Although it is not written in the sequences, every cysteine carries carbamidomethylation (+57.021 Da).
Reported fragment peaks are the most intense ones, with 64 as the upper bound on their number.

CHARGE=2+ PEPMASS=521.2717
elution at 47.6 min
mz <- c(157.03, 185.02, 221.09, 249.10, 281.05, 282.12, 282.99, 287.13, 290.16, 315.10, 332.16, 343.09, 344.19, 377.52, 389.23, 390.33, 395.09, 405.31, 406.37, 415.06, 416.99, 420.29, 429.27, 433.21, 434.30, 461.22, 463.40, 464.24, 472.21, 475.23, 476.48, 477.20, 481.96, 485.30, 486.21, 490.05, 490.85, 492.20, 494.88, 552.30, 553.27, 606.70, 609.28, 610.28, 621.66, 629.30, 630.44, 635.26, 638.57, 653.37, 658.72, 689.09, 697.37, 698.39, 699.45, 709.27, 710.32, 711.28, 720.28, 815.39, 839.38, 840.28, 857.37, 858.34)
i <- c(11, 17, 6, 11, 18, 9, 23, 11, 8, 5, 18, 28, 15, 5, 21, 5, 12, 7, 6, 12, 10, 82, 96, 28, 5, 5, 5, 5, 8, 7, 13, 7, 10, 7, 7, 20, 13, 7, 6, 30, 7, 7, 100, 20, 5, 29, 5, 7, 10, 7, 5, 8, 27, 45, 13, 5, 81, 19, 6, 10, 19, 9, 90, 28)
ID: ALFTGYVDR
Reliability: 0.99
Mods: none; Chemical formula: C48H72N12O14; Monoisotopic mass: 1040.5291 Da; Precursor mass error: -0.2 ppm; Backbone bonds with an ion: 6 of 8; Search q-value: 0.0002; Protein match: Uncharacterized protein (TCDM_05355, V5BJ36); Residues: 26-34; Protein's organism: Trypanosoma cruzi; Precursor neutral mass: 1040.529 Da
Marked peaks: 609.28 y5, 429.27 y7^2, 857.37 y7, 420.29 y7-18^2, 710.32 y6, 552.30 y4, 433.21 b4, 858.34 y7 M+1, 389.23 y3, 610.28 y5 M+1, 711.28 y6 M+1, 839.38 y7-18 or a8, 332.16 b3, 185.02 b2, 157.03 y1-18 or a2, 472.21 b5-18, 290.16 y2, 405.31 a4, 635.26 b6-18, 653.37 b6, 553.27 y4 M+1, 315.10 b3-17, 390.33 y3 M+1, 434.30 b4 M+1

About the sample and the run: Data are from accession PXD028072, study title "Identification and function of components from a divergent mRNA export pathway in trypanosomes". The sample was sourced from Trypanosoma cruzi Dm28c. Sample details: strain: Dm28c; genotype: wild type. The digest was prepared with trypsin. The peptides were measured on LTQ Orbitrap XL ETD. Low-resolution MS/MS; allow 0.5 m/z on fragment masses.